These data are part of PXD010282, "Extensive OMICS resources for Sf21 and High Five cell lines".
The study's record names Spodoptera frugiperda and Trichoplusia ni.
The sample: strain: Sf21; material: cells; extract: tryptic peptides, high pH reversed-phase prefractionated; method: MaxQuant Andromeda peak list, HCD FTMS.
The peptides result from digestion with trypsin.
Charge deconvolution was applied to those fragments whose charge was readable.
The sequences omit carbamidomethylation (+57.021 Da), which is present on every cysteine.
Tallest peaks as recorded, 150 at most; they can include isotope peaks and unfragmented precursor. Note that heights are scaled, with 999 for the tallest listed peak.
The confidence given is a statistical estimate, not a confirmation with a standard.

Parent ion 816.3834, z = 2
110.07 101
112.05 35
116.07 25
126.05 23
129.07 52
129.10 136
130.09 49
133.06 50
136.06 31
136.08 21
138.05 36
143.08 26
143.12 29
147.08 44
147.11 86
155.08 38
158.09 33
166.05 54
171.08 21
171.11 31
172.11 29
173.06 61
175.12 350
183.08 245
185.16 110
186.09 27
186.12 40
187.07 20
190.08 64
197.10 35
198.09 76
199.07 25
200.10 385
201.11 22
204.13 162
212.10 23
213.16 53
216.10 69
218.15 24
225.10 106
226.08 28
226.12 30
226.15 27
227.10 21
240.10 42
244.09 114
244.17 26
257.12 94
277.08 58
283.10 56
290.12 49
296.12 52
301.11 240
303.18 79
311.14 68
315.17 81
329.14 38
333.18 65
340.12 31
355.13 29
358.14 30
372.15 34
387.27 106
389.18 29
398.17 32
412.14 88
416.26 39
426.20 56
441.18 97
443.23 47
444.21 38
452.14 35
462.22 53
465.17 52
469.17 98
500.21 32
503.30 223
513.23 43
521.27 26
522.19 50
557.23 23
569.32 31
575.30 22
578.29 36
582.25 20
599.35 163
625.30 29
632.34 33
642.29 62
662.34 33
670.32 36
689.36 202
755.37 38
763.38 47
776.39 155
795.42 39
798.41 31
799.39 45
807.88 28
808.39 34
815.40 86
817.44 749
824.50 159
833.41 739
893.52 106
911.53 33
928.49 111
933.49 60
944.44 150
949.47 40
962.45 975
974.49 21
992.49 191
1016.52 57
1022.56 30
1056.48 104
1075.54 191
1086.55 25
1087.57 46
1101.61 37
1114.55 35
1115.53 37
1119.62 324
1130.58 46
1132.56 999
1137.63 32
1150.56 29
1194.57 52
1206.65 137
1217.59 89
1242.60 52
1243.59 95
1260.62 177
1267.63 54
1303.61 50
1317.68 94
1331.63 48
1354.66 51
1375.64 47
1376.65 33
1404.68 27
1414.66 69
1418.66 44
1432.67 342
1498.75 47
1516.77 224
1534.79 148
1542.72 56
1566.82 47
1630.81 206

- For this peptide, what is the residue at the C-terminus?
  Arginine (R)

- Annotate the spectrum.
  143.12 internal-GI-CO
158.09 y1-NH3
171.11 internal-GI
172.11 a2
173.06 internal-GN[Deamidated]
175.12 y1
183.08 b2-NH3
186.09 internal-QG
187.07 internal-EG
200.10 b2
201.11 b2 13C
216.10 internal-N[Deamidated]Q-CO
240.10 b3-NH3
244.09 internal-N[Deamidated]Q
257.12 b3
301.11 internal-QGN[Deamidated]
303.18 y2
355.13 b4-NH3
358.14 internal-GN[Deamidated]QG
372.15 b4
416.26 y3
500.21 b5
503.30 y4
557.23 b6
632.34 y5
670.32 b7
689.36 y6
776.39 y7
833.41 y8
944.44 y9-H2O
962.45 y9
1075.54 y10
1114.55 y11-H2O
1115.53 y11-NH3
1132.56 y11
1242.60 y12-H2O
1243.59 y12-NH3
1260.62 y12
1375.64 y13
1376.65 y13 13C
1414.66 y14-H2O
1432.67 y14
1542.72 y15-H2O

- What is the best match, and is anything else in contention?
    AQGN[Deamidated]QGIEGSGESLQR (99%)

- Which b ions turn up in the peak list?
  b2, b3, b4, b5, b6 and b7.

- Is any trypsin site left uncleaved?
  No.

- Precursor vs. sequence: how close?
  A theoretical m/z of 816.3846 puts the error at -1.5 ppm.

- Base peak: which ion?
  For m/z 1132.56, the assignment is y11: the last 11 residues (GIEGSGESLQR), charge 1+.